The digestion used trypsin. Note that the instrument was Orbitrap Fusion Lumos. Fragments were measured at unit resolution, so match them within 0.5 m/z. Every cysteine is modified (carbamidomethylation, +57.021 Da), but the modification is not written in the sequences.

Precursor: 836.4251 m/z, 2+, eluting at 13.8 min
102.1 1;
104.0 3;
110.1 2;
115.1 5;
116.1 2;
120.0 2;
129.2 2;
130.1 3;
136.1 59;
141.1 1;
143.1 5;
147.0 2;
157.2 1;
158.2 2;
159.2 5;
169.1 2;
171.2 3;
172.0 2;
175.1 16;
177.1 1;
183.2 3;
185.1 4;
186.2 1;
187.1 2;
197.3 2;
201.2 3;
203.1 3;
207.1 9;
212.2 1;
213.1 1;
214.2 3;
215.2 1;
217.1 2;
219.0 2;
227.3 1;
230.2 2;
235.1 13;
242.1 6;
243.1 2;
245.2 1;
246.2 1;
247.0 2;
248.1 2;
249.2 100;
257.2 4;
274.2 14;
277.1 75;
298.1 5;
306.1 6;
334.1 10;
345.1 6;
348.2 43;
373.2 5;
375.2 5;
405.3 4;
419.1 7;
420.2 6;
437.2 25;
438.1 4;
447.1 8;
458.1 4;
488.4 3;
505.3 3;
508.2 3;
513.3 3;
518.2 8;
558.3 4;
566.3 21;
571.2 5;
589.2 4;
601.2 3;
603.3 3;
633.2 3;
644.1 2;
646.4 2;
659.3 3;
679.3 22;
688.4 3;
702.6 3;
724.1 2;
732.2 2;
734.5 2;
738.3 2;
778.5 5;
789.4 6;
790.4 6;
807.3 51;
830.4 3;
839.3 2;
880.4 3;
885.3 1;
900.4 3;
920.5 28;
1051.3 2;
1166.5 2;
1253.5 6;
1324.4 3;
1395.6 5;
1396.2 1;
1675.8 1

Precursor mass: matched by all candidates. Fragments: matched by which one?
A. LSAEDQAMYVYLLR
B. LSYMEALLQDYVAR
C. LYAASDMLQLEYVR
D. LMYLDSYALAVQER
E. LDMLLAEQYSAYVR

LYAASDMLQLEYVR, choice C.

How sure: 99%
Peak identities:
175.1	y1
274.2	y2
437.2	y3
566.3	y4
679.3	y5
807.3	y6
920.5	y7
1253.5	y10
1395.6	y12
277.1	b2
348.2	b3
257.2	y2-NH3
789.4	y6-H2O
790.4	y6-NH3
603.3	b6-H2O
249.2	a2
104.0	imm(M)
136.1	imm(Y)
438.1	y3 iso1